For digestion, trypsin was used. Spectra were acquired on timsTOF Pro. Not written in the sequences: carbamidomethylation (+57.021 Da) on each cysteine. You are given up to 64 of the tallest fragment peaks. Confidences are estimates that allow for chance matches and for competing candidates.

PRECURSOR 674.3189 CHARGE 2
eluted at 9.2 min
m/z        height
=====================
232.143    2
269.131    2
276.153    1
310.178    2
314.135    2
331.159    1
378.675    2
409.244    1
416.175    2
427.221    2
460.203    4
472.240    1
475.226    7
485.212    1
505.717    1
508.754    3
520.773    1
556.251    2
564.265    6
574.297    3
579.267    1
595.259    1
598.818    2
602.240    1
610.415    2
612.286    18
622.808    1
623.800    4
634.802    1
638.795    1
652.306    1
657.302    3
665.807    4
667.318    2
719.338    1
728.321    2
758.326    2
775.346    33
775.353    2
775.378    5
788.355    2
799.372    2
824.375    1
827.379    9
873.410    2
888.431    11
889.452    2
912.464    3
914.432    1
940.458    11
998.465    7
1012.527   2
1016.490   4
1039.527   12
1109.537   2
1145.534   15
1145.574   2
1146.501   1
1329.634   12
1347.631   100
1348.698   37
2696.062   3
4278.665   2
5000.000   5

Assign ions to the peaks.
y2 = 232.143, y4 = 475.226, y5 = 612.286, y6 = 775.346, y7 = 888.431, y8 = 1016.490, y8^2 = 508.754, y9 = 1145.534, y10^2 = 623.800, b4 = 460.203, b7 = 873.410, y5-NH3 = 595.259, y6-NH3 = 758.326, y9-H2O^2 = 564.265, b3-H2O = 314.135, precursor-NH3^2 = 665.807, precursor = 1347.631, internal TEQL = 472.240

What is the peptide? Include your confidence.
TTEQLYHNEGR [very high]

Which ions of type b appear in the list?
b4 and b7.

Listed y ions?
y2, y4, y5, y6, y7, y8, y9 and y10.